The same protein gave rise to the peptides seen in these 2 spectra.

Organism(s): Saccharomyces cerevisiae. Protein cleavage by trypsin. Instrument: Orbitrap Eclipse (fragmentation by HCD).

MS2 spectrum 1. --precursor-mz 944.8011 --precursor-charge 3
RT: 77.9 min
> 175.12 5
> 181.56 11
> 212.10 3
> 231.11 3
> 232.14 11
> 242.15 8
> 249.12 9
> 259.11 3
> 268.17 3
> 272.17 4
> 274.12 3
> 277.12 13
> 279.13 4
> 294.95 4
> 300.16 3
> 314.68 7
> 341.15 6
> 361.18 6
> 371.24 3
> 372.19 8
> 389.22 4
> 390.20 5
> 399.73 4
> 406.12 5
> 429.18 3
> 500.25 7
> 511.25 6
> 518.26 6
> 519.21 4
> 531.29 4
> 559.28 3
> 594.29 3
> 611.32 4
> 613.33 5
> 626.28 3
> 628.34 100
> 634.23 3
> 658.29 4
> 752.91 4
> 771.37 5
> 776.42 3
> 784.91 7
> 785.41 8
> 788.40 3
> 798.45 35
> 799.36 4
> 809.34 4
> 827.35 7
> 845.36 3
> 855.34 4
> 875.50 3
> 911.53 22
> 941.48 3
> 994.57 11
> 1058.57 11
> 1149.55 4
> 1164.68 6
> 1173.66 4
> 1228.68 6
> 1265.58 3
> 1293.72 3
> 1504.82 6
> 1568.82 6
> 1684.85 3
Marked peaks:
175.12: y1
212.10: internal PN
232.14: y2
242.15: internal LQ
249.12: a2
259.11: b2-H2O
268.17: internal K[Acetyl]P
274.12: internal LC[Carbamidomethyl]
277.12: b2
300.16: internal EK[Acetyl]
314.68: y5(2+)
341.15: internal PNE
361.18: y3
372.19: b3-H2O
389.22: internal FLQ
390.20: b3
399.73: y6(2+)
406.12: internal C[Carbamidomethyl]MN
500.25: b4-H2O
511.25: internal PNEK[Acetyl]
518.26: b4
519.21: internal LC[Carbamidomethyl]MN
531.29: y4
611.32: y5-NH3
613.33: b5-H2O
628.34: y5
658.29: internal PNEK[Acetyl]M[Oxidation]
752.91: y12-CH4SO(2+)
771.37: internal PNEK[Acetyl]M[Oxidation]I
784.91: y12(2+)
785.41: y12(2+)+i
798.45: y6
911.53: y7
994.57: y8-CH4SO
1058.57: y8
1149.55: b9
1164.68: y9-CH4SO
1228.68: y9
1293.72: y10-CH4SO
1504.82: y12-CH4SO
1568.82: y12
Plausible peptides:
1. EFLQLC[Carbamidomethyl]MNIDPNEK[Acetyl]M[Oxidation]IK[Acetyl]PK[Acetyl]EGR - 0.90

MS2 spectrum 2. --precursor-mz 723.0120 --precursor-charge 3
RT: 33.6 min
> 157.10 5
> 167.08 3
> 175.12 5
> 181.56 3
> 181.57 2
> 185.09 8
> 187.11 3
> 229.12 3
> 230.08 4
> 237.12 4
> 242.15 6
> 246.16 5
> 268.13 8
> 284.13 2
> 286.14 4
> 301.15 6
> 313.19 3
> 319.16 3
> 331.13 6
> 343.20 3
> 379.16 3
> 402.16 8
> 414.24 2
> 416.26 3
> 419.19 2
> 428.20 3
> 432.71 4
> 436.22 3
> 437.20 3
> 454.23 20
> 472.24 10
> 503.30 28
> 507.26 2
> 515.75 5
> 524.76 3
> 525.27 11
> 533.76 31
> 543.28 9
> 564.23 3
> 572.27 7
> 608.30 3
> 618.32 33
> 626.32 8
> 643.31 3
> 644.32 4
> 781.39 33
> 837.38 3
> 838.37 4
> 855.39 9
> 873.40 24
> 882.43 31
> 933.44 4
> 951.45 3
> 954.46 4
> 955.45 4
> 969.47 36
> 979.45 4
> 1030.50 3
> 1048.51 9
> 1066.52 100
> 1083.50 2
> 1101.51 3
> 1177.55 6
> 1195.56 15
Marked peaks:
157.10: internal PS-CO
167.08: internal PS-H2O
175.12: y1
185.09: internal PS
229.12: internal VE
230.08: internal ND
242.15: internal AK[Acetyl]
246.16: y2
268.13: internal PST-H2O
284.13: b3-H2O
286.14: internal PST
301.15: y5-NH3(2+)
313.19: internal AK[Acetyl]A
331.13: internal TND
343.20: internal TAK[Acetyl]
402.16: internal ATND
414.24: internal TAK[Acetyl]A
416.26: y3
428.20: b8-H2O(2+)
432.71: y7-H2O(2+)
437.20: b8(2+)
454.23: b4-H2O
472.24: b4
503.30: y4
524.76: y9-H2O(2+)
525.27: b5-H2O
533.76: y9(2+)
543.28: b5
564.23: internal PSTYD
618.32: y5
626.32: b6-H2O
643.31: b12(2+)
644.32: b6
781.39: y6
855.39: b8-H2O
873.40: b8
882.43: y7
933.44: y16(2+)
951.45: y8-H2O
954.46: b9-H2O
969.47: y8
1048.51: y9-H2O
1066.52: y9
1083.50: b10-H2O
1101.51: b10
1177.55: y10-H2O
1195.56: y10
Plausible peptides:
1. ETAK[Acetyl]ATNDVEPSTYDSK[Acetyl]AR - 0.90

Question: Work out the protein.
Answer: Asparagine synthetase [glutamine-hydrolyzing] 1 (ASN1, P49089).

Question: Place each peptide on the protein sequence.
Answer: ETAKATNDVEPSTYDSKAR (250-268), EFLQLCMNIDPNEKMIKPKEGR (427-448).

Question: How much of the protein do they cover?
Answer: They cover 7% of the protein, 41 of its 572 residues.